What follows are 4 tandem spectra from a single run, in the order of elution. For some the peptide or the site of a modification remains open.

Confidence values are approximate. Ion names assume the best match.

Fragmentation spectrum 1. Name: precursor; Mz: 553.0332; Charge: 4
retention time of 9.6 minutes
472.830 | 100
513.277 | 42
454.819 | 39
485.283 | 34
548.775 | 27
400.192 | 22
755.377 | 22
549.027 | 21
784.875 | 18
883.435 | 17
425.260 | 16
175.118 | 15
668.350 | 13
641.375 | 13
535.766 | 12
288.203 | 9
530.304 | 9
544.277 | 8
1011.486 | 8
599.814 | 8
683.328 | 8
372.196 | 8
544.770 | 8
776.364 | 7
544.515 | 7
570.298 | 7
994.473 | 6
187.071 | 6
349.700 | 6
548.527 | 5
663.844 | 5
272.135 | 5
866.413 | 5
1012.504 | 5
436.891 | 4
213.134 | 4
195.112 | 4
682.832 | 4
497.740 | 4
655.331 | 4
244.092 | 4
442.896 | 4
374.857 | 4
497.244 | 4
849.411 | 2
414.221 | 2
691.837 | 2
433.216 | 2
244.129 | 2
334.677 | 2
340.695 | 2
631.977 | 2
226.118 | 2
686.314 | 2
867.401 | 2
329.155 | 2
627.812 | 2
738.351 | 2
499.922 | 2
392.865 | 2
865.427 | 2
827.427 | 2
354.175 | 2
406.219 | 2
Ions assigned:
| m/z | ion |
|---|---|
| 175.118 | y1 |
| 288.203 | y2 |
| 425.260 | y3 |
| 213.134 | y3++ |
| 668.350 | y5 |
| 334.677 | y5++ |
| 755.377 | y6 |
| 883.435 | y7 |
| 1011.486 | y8 |
| 570.298 | y9++ |
| 627.812 | y10++ |
| 691.837 | y11++ |
| 784.875 | y13++ |
| 272.135 | b2 |
| 329.155 | b3 |
| 400.192 | b4 |
| 513.277 | b5 |
| 641.375 | b6 |
| 349.700 | b7++ |
| 827.427 | b8 |
| 414.221 | b8++ |
| 535.766 | b10++ |
| 599.814 | b11++ |
| 663.844 | b12++ |
| 442.896 | b12+++ |
| 738.351 | y6-NH3 |
| 865.427 | y7-H2O |
| 866.413 | y7-NH3 |
| 433.216 | y7-H2O++ |
| 994.473 | y8-NH3 |
| 497.244 | y8-H2O++ |
| 497.740 | y8-NH3++ |
| 682.832 | y11-H2O++ |
| 683.328 | y11-NH3++ |
| 776.364 | y13-NH3++ |
| 340.695 | b7-H2O++ |
| 655.331 | b12-NH3++ |
| 372.196 | a4 |
| 485.283 | a5 |
| 548.527 | precursor-H2O++++ |
| 548.775 | precursor-NH3++++ |
| 187.071 | internal GE |
| 244.092 | internal QD |
| 244.129 | internal DK |
| 549.027 | precursor-NH3++++ M+1 |
Match: RDGALKGEQDKQQSNEHLR
Match probability: 75%
Runners-up: another sequence or form (confidence 25%)
Measured neutral mass: 2208.104 Da

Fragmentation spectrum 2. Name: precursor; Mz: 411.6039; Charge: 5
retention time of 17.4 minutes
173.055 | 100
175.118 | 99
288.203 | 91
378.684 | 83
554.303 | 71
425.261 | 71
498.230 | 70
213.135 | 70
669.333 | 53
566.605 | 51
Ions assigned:
| m/z | ion |
|---|---|
| 175.118 | y1 |
| 288.203 | y2 |
| 425.261 | y3 |
| 213.135 | y3++ |
| 554.303 | y4 |
| 669.333 | y5 |
| 378.684 | y6++ |
| 566.605 | y14+++ |
| 173.055 | b2 |
| 498.230 | y8-NH3++ |
Match: DGALKGEQDKQQSN[+0.9840]EHLR
Match probability: 90%
Mods: deamidation on N14
Molecular formula: C83H136N28O33
Measured neutral mass: 2052.983 Da
Order not fixed by the main ion series: D1-G2, A3-L4, K5-Q12

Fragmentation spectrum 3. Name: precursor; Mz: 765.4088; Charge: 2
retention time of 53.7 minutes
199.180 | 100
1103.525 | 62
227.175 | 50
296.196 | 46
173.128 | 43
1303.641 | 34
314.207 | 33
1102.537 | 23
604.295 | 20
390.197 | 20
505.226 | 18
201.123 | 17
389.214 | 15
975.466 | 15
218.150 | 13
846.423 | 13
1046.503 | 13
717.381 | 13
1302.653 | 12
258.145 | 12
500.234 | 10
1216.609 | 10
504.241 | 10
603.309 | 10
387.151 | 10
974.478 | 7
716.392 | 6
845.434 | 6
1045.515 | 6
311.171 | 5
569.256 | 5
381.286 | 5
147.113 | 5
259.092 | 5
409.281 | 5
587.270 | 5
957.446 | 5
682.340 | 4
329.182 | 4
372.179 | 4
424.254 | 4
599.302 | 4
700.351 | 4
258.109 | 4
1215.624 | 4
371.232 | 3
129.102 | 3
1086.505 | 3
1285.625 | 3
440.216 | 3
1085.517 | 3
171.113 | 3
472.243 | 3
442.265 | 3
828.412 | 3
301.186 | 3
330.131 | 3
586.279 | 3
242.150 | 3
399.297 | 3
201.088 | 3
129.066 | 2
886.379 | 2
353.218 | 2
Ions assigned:
| m/z | ion |
|---|---|
| 147.113 | y1 |
| 218.150 | y2 |
| 390.197 | y4 |
| 505.226 | y5 |
| 604.295 | y6 |
| 717.381 | y7 |
| 846.423 | y8 |
| 975.466 | y9 |
| 1046.503 | y10 |
| 1103.525 | y11 |
| 1216.609 | y12 |
| 1303.641 | y13 |
| 227.175 | b2 |
| 314.207 | b3 |
| 129.102 | y1-H2O |
| 201.123 | y2-NH3 |
| 586.279 | y6-H2O |
| 587.270 | y6-NH3 |
| 700.351 | y7-NH3 |
| 828.412 | y8-H2O |
| 957.446 | y9-H2O |
| 1085.517 | y11-H2O |
| 1086.505 | y11-NH3 |
| 1285.625 | y13-H2O |
| 296.196 | b3-H2O |
| 409.281 | b4-H2O |
| 199.180 | a2 |
| 129.066 | internal GA |
| 171.113 | internal IG |
| 201.088 | internal AE |
| 242.150 | internal IGA |
| 258.109 | internal GAE |
| 258.145 | internal SIG |
| 259.092 | internal EE |
| 329.182 | internal SIGA |
| 330.131 | internal AEE |
| 371.232 | internal ISIG |
| 372.179 | internal EEI |
| 387.151 | internal GAEE |
Match: LISIGAEEIVDGN[+0.9840]AK
Match probability: 98%
Mods: deamidation on N13
Molecular formula: C66H112N16O25
Measured neutral mass: 1528.803 Da
Order not fixed by the main ion series: G12-N13

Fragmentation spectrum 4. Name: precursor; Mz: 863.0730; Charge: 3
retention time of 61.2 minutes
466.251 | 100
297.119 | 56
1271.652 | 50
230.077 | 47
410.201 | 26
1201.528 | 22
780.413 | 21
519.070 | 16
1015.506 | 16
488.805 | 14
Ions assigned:
| m/z | ion |
|---|---|
| 466.251 | y4 |
| 780.413 | y7 |
| 1271.652 | y12 |
| 1015.506 | y20++ |
| 230.077 | b2 |
Match: DNAGAEGAN[+0.9840]SSDLLGSSLFSNIPGHR
Match probability: 60%
Runners-up: another sequence or form (confidence 40%)
Measured neutral mass: 2586.197 Da

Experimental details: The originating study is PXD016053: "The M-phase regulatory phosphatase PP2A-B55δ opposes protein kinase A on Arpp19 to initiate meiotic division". This one is from Xenopus laevis. Peptides were produced with trypsin as the protease. Instrument of acquisition: Q Exactive Plus.